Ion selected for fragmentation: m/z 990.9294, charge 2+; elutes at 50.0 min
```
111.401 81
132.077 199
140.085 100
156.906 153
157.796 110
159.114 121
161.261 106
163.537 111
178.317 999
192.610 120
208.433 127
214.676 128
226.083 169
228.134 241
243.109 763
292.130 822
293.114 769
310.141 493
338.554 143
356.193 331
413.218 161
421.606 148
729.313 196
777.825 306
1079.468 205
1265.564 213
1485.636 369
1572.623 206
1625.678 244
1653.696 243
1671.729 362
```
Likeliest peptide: NQLGVDEHGEGEGYSVQY
Confidence in the match: 90%
PTMs: none
Calculated mass: 1979.8497 Da
Mass error: -2.8 ppm
Share of listed intensity explained: 65%
Backbone bonds with an ion: 7 of 17
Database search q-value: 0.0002
Cleavage: one end was not made by the enzyme
Fragment annotation:
```
111.401 81 = unknown
132.077 199 = unknown
140.085 100 = unknown
156.906 153 = unknown
157.796 110 = unknown
159.114 121 = unknown
161.261 106 = unknown
163.537 111 = unknown
178.317 999 = unknown
192.610 120 = unknown
208.433 127 = unknown
214.676 128 = unknown
226.083 169 = b2-NH3+
228.134 241 = internal-VQ
243.109 763 = b2+
292.130 822 = y2-H2O+
293.114 769 = y2-NH3+
310.141 493 = y2+
338.554 143 = unknown
356.193 331 = b3+
413.218 161 = b4+
421.606 148 = unknown
729.313 196 = unknown
777.825 306 = b15-H2O++
1079.468 205 = b10+
1265.564 213 = b12+
1485.636 369 = b14+
1572.623 206 = unknown
1625.678 244 = y15+
1653.696 243 = b16-H2O+
1671.729 362 = b16+
```

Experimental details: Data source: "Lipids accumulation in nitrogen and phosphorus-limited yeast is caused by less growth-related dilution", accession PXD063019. Organisms in this study: Yarrowia lipolytica and Rhodotorula toruloides. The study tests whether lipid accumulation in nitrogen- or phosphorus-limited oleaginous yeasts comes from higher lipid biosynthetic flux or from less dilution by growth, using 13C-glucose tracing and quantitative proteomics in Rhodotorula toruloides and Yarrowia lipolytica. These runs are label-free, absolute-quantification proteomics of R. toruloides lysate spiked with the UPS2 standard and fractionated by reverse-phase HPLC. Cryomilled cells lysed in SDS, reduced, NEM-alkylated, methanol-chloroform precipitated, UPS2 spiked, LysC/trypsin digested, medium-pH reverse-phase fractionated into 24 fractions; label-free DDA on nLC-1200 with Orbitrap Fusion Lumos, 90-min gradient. Proteins were proteolysed with trypsin. The peptide ions were fragmented by HCD.